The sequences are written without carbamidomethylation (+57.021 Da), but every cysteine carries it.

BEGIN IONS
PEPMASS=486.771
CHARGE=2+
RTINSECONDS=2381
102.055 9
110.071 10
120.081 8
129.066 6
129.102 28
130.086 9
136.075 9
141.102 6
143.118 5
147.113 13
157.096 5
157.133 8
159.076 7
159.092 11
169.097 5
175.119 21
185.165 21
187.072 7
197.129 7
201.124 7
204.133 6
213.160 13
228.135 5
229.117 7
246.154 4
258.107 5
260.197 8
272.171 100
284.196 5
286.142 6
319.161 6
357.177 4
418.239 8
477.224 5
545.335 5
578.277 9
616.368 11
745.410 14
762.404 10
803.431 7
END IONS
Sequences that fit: {"AGVEAGEVIK": "near certain"}
Mods: none
Formula: C42H73N11O15
Calculated mass: 971.5288 Da
Bonds covered: 6 of 9
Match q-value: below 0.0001
From protein: Large ribosomal subunit protein uL3 (rplC, Q1LI37)
Taxon: Cupriavidus metallidurans
Measured neutral mass: 971.527 Da
Residues whose order the peaks leave open: A1-G2, G6-V8
Annotation: immonium E 102.055, b2 129.066, y1-18 129.102, y1-17 130.086, y1 147.113, b3 228.135, y2 260.197, b4 357.177, y5 545.335, y6 616.368, y7 745.410

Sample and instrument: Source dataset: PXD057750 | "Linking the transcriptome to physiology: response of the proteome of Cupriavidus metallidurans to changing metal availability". The specimen is from Cupriavidus metallidurans CH34. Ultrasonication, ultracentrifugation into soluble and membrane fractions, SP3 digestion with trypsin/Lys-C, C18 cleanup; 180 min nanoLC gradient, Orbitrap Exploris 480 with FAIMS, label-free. Sample details: medium: Tris-buffered mineral salt medium with sodium gluconate. Digested with trypsin. The measurements used Orbitrap Exploris 480 as the mass spectrometer and HCD for fragmentation.